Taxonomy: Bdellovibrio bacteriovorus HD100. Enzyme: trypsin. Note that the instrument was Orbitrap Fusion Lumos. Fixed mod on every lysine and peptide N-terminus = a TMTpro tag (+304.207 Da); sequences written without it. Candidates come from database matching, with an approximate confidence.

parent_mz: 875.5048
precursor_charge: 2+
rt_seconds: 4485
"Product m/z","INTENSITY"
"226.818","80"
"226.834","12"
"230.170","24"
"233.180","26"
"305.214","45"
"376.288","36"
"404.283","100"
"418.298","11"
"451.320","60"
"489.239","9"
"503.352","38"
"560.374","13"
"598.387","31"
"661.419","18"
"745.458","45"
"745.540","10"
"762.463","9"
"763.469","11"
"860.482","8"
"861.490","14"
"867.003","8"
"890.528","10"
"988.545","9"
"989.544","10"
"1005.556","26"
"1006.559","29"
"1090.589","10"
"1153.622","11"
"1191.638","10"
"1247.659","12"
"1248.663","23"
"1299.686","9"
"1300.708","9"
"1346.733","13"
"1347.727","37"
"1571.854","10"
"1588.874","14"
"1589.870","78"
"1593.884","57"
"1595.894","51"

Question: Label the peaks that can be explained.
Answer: y1 +K at 451.320, y2 +F at 598.387, y3 +F at 745.458, y4 +D at 860.482, y5 +Q at 988.545, y8 +GTT at 1247.659, y9 +V at 1346.733, b1 +V at 404.283, b2 +V at 503.352, b3 +G at 560.374, b4 +T at 661.419, b5 +T at 762.463, b6 +Q at 890.528, b7 +D at 1005.556, b9 +FF at 1299.686, a1 at 376.288, intact tag at 305.214, y5+i at 989.544, b7+i at 1006.559

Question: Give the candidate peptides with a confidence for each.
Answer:
1. VVGTTQDFFK, secure, 99%

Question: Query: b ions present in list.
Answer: b1, b2, b3, b4, b5, b6, b7 and b9.

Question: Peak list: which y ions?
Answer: y1, y2, y3, y4, y5, y8 and y9.

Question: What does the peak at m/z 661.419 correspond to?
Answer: m/z 661.419: b4, the first 4 residues (VVGT), charge 1+.